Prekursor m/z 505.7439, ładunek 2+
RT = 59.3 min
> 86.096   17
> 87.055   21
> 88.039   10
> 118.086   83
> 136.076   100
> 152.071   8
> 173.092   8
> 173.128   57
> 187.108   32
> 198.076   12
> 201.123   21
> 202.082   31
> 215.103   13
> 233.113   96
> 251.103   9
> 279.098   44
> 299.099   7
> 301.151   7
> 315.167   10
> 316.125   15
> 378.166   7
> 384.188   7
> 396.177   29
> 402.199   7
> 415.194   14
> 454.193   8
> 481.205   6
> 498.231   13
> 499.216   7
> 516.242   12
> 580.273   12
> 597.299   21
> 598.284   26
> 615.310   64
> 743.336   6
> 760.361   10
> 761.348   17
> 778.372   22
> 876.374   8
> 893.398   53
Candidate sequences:
* SLNSNVYDV	99%
Modified residues: none | Calculated monoisotopic mass: 1009.4716 Da | Mass error: +1.6 ppm | Explained intensity: 90% | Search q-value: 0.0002 | Order not shown by the fragments: S1-L2
Assigned peaks:
86.096 → imm(L/I)
87.055 → imm(N)
88.039 → imm(D)
118.086 → y_1
136.076 → imm(Y)
173.128 → a_2
201.123 → b_2
202.082 → internal-NS
215.103 → y_2-H2O
233.113 → y_2
251.103 → internal-YD-CO
279.098 → internal-YD
301.151 → internal-SNV
315.167 → b_3
316.125 → internal-NSN
378.166 → y_3-H2O
384.188 → b_4-H2O
396.177 → y_3
402.199 → b_4
415.194 → internal-NSNV
498.231 → b_5-H2O
499.216 → b_5-NH3
516.242 → b_5
597.299 → b_6-H2O
598.284 → b_6-NH3
615.310 → b_6
760.361 → b_7-H2O
761.348 → b_7-NH3
778.372 → b_7
876.374 → b_8-NH3
893.398 → b_8

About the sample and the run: Biological source: Homo sapiens. Experimental condition: run type: fraction series; strain: SK-N-MC expressing HLA-A*02:01; material: cells; health: Ewing sarcoma; treatment: interferon gamma; dose: 100 IU/mL; time: 24 h; extract: HLA class I peptides (bb7.2 immunoprecipitation); fraction: 6. Digestion: none; peptides measured without protease treatment. Spectra were acquired by HCD fragmentation; the instrument was Orbitrap Fusion.